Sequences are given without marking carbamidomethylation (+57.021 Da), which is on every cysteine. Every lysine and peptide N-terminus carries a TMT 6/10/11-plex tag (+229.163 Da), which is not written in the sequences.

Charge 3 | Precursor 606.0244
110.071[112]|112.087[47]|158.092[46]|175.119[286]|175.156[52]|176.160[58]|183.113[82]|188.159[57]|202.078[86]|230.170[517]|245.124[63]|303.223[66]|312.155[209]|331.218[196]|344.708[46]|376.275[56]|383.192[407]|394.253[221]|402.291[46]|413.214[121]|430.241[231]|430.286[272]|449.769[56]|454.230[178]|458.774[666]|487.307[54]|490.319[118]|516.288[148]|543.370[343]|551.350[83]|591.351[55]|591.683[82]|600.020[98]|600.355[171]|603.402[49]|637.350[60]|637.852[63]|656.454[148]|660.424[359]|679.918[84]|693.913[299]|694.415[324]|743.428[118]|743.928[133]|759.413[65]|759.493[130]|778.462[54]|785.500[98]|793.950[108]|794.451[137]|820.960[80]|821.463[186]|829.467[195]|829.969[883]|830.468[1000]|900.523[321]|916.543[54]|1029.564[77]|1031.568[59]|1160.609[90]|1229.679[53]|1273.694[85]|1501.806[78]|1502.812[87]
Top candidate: TVIIEDEKPASR
Confidence: 99%
Not ruled out: none
Modifications: only the fixed ones
Formula: C74[13C]8H140N18[15N]2O25
Error: +0.3 ppm
Share of listed intensity explained: 52%
Assignments: 175.12 = y1, 430.24 = y4, 394.25 = y5++, 916.54 = y6, 458.77 = y6++, 1031.57 = y7, 516.29 = y7++, 1160.61 = y8, 1273.69 = y9, 637.35 = y9++, 743.43 = y11++, 331.22 = b1, 430.29 = b2, 543.37 = b3, 656.45 = b4, 785.50 = b5, 900.52 = b6, 1029.56 = b7, 693.91 = b8++, 158.09 = y1-NH3, 245.12 = y2-NH3, 413.21 = y4-NH3, 449.77 = y6-H2O++, 303.22 = a1, 402.29 = a2, 600.02 = parent-H2O+++, 600.36 = parent-NH3+++, 487.31 = int EK, 112.09 = immonium R-NH3, 230.17 = intact tag, 637.85 = y9++ isotope, 694.42 = b8++ isotope, 743.93 = y11++ isotope

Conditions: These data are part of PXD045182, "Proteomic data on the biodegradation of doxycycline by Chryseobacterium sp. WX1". The analysed material came from Chryseobacterium sp. P567. The sample: strain: WX1; material: cells; time: 24 h; medium: doxycycline degradation medium. The digesting enzyme was trypsin. Spectra from Orbitrap Exploris 480, fragmentation method HCD.